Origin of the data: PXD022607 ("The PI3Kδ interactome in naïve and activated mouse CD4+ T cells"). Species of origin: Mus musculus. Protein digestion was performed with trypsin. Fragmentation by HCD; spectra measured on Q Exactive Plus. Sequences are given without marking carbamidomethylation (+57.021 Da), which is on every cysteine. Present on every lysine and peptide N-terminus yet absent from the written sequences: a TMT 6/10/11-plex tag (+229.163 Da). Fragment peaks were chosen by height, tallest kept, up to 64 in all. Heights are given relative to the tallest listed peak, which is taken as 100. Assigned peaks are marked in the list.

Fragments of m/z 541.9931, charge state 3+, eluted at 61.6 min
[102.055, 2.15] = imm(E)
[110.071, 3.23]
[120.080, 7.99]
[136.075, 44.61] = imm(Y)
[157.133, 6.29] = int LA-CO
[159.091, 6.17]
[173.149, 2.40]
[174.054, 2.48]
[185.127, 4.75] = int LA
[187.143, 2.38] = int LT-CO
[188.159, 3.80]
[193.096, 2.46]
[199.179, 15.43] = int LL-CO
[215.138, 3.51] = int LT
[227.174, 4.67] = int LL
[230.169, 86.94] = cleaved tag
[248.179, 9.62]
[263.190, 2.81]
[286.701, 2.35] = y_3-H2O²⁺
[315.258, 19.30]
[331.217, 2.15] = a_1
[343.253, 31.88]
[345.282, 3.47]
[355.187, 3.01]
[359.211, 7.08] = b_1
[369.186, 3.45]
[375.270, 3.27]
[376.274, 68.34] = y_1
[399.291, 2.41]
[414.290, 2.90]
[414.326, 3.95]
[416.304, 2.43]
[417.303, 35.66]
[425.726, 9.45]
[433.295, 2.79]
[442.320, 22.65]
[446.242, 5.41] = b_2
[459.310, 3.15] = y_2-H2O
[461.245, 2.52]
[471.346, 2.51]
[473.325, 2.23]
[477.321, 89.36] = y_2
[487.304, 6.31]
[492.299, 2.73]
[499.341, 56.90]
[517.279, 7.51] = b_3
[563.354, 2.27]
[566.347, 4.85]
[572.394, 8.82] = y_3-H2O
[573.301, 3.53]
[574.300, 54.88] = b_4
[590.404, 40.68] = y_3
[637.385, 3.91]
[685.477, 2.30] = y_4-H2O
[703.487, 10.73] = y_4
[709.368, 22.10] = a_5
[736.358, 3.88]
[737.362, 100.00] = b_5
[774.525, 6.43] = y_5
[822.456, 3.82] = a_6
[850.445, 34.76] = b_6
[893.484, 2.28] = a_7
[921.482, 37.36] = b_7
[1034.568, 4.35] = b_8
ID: ESAGYLALLTK
Probability: 99%
Chemical formula: C69[13C]8H128N14[15N]2O21
Protein match: Structure-specific endonuclease subunit MUS81 (Mus81, Q91ZJ0)
Location: 407-417
Neutral mass: 1622.957 Da
Order taken from the database: none